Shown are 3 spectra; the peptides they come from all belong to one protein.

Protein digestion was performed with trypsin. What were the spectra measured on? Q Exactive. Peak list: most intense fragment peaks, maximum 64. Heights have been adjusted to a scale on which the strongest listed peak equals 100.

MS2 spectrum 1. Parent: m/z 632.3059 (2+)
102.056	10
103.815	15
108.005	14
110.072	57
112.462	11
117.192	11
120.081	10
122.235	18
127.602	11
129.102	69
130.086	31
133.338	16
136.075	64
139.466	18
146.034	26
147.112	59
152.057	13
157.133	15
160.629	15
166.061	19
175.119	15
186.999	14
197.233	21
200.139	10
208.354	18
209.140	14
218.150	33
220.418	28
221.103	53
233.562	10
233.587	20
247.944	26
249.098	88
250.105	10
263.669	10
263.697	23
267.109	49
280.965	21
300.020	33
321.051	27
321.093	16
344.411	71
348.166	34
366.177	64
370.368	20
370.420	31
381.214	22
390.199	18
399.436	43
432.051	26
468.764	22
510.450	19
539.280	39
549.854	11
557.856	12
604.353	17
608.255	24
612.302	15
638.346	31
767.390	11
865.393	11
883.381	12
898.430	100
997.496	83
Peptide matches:
1. EHVMEVGTYAK - very high
Fragment assignments: 102.06 a1; 110.07 H immonium; 129.10 y1-18; 130.09 y1-17; 136.08 Y immonium; 147.11 y1; 200.14 y2-18; 218.15 y2; 249.10 b2-18; 267.11 b2; 348.17 b3-18; 366.18 b3; 381.21 y3; 539.28 y5; 608.26 b5-18; 638.35 y6; 767.39 y7; 865.39 b8-18; 883.38 b8; 898.43 y8; 997.50 y9

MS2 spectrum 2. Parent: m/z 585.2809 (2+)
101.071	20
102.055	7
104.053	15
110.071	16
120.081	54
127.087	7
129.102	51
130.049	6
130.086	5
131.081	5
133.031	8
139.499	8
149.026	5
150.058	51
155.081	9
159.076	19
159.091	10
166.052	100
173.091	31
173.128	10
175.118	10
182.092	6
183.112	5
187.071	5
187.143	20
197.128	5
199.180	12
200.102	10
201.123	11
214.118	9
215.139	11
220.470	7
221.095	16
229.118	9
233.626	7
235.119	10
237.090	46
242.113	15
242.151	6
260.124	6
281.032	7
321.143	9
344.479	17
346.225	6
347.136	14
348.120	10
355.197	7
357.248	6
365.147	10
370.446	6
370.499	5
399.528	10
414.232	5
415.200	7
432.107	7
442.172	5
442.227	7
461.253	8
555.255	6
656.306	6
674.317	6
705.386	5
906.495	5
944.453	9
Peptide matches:
1. TGTLSMTIQAM[Oxidation] - very high
Fragment assignments: 101.07 Q immonium; 102.06 y1-64; 104.05 M immonium; 131.08 a2; 159.08 b2; 166.05 y1; 173.09 y2-64; 237.09 y2; 242.11 b3-18; 260.12 b3; 347.14 y3-18; 348.12 y3-17; 355.20 b4-18; 365.15 y3; 414.23 y4-64; 442.23 b5-18; 674.32 b7-18

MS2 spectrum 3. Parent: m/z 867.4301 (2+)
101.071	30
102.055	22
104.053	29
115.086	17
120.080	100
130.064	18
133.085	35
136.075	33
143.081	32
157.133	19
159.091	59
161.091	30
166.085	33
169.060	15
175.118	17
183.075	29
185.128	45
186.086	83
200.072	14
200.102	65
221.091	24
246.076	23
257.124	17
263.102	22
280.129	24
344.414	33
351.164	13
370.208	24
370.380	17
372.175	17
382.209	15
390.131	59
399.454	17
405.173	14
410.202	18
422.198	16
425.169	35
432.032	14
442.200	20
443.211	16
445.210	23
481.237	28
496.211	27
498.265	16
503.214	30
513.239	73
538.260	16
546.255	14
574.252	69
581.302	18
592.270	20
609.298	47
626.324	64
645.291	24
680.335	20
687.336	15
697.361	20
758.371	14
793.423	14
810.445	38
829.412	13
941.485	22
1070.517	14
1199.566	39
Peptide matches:
1. AQQNAIALMEEIAANF - very high
Fragment assignments: 101.07 Q immonium; 102.06 E immonium; 104.05 M immonium; 115.09 int AA-28; 120.08 F immonium; 143.08 int AA; 157.13 int AI-28; 166.09 y1; 183.08 b2-17; 185.13 int AI; 186.09 int NA; 200.10 b2; 257.12 int QQ; 263.10 y2-17; 280.13 y2; 351.16 y3; 370.21 int NAIA; 372.18 int EEI; 390.13 int MEE; 405.17 y4-17; 422.20 y4; 425.17 b4-17; 442.20 b4; 443.21 int EEIA; 445.21 int ALME; 496.21 b5-17; 503.21 int LMEE; 513.24 b5; 609.30 b6-17; 626.32 b6; 680.34 b7-17; 697.36 b7; 793.42 b8-17; 810.45 b8; 941.49 b9; 1070.52 b10; 1199.57 b11

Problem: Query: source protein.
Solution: Glycerol-3-phosphate acyltransferase (plsB, P58130, Escherichia coli).

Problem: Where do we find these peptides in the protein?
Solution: AQQNAIALMEEIAANF (244-259), TGTLSMTIQAM (399-409), EHVMEVGTYAK (427-437).

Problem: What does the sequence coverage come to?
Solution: Coverage 5% (38/807 residues).